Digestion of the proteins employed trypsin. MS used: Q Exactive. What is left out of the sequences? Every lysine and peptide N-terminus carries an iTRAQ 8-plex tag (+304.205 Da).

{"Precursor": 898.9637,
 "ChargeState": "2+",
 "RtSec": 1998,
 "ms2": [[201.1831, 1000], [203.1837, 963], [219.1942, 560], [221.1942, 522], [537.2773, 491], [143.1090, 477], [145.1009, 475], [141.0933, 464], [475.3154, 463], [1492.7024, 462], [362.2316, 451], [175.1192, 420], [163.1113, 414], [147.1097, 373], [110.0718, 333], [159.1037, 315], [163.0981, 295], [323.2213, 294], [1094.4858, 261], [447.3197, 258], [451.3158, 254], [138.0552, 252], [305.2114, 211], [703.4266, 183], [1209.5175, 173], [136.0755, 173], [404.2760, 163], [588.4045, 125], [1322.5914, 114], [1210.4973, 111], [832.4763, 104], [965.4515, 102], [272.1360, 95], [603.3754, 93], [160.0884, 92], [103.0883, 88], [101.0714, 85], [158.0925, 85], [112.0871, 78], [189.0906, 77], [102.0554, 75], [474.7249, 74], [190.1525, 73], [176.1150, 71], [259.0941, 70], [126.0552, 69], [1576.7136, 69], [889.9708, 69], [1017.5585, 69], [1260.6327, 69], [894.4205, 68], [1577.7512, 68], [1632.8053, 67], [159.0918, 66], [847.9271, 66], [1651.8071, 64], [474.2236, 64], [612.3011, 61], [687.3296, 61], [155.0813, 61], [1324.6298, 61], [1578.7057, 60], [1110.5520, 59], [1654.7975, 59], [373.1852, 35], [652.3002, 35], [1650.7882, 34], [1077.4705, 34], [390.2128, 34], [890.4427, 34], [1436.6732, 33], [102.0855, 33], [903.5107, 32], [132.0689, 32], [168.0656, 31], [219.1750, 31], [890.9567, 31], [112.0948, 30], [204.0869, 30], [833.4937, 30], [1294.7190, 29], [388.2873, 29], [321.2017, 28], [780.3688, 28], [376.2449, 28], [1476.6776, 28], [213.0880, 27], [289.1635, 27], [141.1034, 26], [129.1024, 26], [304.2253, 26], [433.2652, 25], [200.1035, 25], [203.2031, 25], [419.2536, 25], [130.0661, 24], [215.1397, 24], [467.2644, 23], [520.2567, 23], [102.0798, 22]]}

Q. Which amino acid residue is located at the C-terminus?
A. R, arginine.

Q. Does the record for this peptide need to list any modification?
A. No, none to report.

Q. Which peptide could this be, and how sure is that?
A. GLIDEANQDFTNR (prob. 90%)

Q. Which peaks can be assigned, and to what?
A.
immonium Q 101.07
immonium E 102.06
immonium R-NH3 112.09
y(1)-NH3 158.09
y(1) 175.12
y(2)-NH3 272.14
y(2) 289.16
whole tag 305.21
b(1) 362.23
y(3)-NH3 373.19
y(3) 390.21
a(2) 447.32
y(8)-H2O++ 474.22
y(8)-H2O++ M+1 474.72
b(2) 475.32
y(4)-NH3 520.26
y(4) 537.28
b(3) 588.40
y(5) 652.30
b(4) 703.43
y(6) 780.37
b(5) 832.48
p-NH3++ 890.44
y(7) 894.42
b(6) 903.51
y(8) 965.45
b(7) 1017.56
y(9)-NH3 1077.47
y(9) 1094.49
y(10) 1209.52
b(9) 1260.63
y(11) 1322.59

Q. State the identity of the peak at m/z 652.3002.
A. The ion y(5) gives the peak at m/z 652.3002; it corresponds to the last 5 residues (DFTNR), charge 1+.

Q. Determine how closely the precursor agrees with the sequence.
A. Theoretical m/z = 898.9576, thus error = +6.7 ppm.

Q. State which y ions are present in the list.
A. y1, y2, y3, y4, y5, y6, y7, y8, y9, y10 and y11.